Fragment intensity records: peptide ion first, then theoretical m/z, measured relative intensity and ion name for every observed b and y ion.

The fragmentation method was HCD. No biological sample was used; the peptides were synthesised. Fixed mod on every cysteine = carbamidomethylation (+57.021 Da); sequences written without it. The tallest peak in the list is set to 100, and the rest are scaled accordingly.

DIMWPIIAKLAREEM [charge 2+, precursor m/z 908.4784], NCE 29
<peaks>
229.1183, 33% b2
360.1588, 83% b3
546.2381, 28% b4
635.2817, 11% y5
635.8630, 94% y11(2+)
728.9027, 56% y12(2+)
748.3658, 11% y6
794.4229, 28% y13(2+)
833.9529, 11% b14(2+)
850.9650, 11% y14(2+)
876.4608, 17% y7
947.4979, 28% y8
1060.5819, 17% y9
1173.6660, 6% y10
1270.7188, 100% y11
</peaks>

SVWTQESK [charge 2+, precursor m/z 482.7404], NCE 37
<peaks>
147.1128, 23% y1
187.1077, 49% b2
234.1448, 80% y2
363.1874, 38% y3
373.1870, 3% b3
389.6901, 1% y6(2+)
491.2460, 35% y4
592.2937, 100% y5
778.3730, 75% y6
</peaks>

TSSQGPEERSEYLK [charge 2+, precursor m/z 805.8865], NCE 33
<peaks>
147.1128, 63% y1
189.0870, 32% b2
260.1969, 37% y2
276.1190, 3% b3
404.1776, 8% b4
423.2602, 23% y3
461.1991, 8% b5
575.7906, 15% y9(2+)
594.7600, 9% b11(2+)
604.3013, 28% y10(2+)
639.3348, 6% y5
668.3306, 15% y11(2+)
676.2917, 8% b12(2+)
711.8466, 59% y12(2+)
732.8337, 3% b13(2+)
755.3626, 28% y13(2+)
795.4359, 15% y6
924.4785, 19% y7
972.4381, 6% b9
1053.5211, 4% y8
1059.4701, 7% b10
1150.5739, 52% y9
1188.5127, 45% b11
1207.5953, 100% y10
1335.6539, 11% y11
1351.5760, 43% b12
1422.6859, 13% y12
1464.6602, 36% b13
</peaks>

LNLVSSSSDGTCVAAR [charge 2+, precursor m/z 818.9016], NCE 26
<peaks>
175.1190, 3% y1
228.1343, 51% b2
246.1561, 5% y2
317.1932, 11% y3
341.2183, 75% b3
416.2616, 3% y4
440.2867, 19% b4
527.3188, 5% b5
576.2922, 5% y5
599.2618, 2% y12(2+)
614.3508, 2% b6
648.7961, 3% y13(2+)
677.3399, 3% y6
701.3828, 2% b7
705.3381, 5% y14(2+)
734.3614, 15% y7
762.3596, 2% y15(2+)
849.3883, 11% y8
903.4418, 2% b9
936.4203, 22% y9
1023.4524, 24% y10
1061.5110, 2% b11
1110.4844, 32% y11
1197.5165, 100% y12
1296.5848, 23% y13
1409.6689, 3% y14
</peaks>

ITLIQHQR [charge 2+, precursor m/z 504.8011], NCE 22
<peaks>
175.1190, 11% y1
215.1390, 37% b2
284.6512, 3% y4(2+)
303.1775, 18% y2
328.2231, 17% b3
341.1932, 10% y5(2+)
397.7352, 99% y6(2+)
440.2365, 29% y3
441.3072, 9% b4
448.2591, 100% y7(2+)
568.2950, 63% y4
681.3791, 48% y5
706.4246, 15% b6
794.4631, 59% y6
834.4832, 4% b7
895.5108, 19% y7
</peaks>